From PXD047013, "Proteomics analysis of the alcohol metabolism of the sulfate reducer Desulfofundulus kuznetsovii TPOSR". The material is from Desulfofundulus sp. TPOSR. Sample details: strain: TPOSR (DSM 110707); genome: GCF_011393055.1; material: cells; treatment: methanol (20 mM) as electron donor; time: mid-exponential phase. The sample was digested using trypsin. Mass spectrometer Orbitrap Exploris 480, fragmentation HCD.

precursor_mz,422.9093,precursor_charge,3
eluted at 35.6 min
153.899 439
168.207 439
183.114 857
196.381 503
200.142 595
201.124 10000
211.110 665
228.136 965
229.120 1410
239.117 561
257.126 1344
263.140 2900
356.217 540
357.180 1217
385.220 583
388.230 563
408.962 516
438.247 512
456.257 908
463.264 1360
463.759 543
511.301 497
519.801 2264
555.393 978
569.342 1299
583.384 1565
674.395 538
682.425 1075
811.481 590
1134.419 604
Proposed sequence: DILNELLAKHT
Est. probability: 99%
Competing matches: none close
Modified residues: none
Calculated mass: 1265.6980 Da
Matched intensity: 69%
Cleavages seen: 7 of 10
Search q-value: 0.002
Source protein: ATP-dependent Clp protease proteolytic subunit (clpP, A0A1M6IYQ1)
Position in protein: 149-159
Measured neutral mass: 1265.706 Da
Interpreted peaks:
257.126 → y2
385.220 → y3
456.257 → y4
569.342 → y5
682.425 → y6
463.264 → y8^2+
519.801 → y9^2+
229.120 → b2
239.117 → y2-H2O
438.247 → y4-H2O
211.110 → b2-H2O
201.124 → a2
200.142 → AK internal
228.136 → LN internal
356.217 → ELL internal
357.180 → LNE internal